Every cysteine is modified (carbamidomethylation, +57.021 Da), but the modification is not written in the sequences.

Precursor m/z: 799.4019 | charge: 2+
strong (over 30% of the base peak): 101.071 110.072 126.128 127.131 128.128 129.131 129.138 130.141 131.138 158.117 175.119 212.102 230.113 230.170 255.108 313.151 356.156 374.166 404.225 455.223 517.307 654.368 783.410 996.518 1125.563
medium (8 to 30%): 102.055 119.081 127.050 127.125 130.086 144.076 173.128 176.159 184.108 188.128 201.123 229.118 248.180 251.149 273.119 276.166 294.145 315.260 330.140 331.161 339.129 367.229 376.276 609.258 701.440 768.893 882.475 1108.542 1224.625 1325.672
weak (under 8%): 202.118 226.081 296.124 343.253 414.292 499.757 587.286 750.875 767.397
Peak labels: 175.119 y1 +R; 276.166 y2 +T; 404.225 y3 +Q; 517.307 y4 +L; 654.368 y5 +H; 783.410 y6 +E; 882.475 y7 +V; 996.518 y8 +N; 1125.563 y9 +E; 1224.625 y10 +V; 1325.672 y11 +T; 273.119 b2 +(carb)-TQ; 374.166 b3 +T; 1108.542 y9-NH3; 255.108 b2-H2O; 356.156 b3-H2O; 455.223 b4-H2O; 101.071 imm(Q); 102.055 imm(E); 110.072 imm(H)
Rank 1: (carb)-TQTVENVEHLQTR, 99%
Modifications: carbamylation on the N-terminus
Chemical formula: C65H108N22O25
Share of listed intensity explained: 43%
Cleavages seen: 11 of 12
Protein: TELO2-interacting protein 1 homolog (TTI1, O43156)
Location: 24-36
Species: Homo sapiens
Precursor neutral mass: 1596.789 Da

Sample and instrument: Species sampled: Homo sapiens. Sample details: strain: U1810; material: lung cancer cell line cells; time: 32 h after transfection; method: TMT-10plex, HiRIEF, Q Exactive. The digest was prepared with trypsin. The data were collected using HCD fragmentation.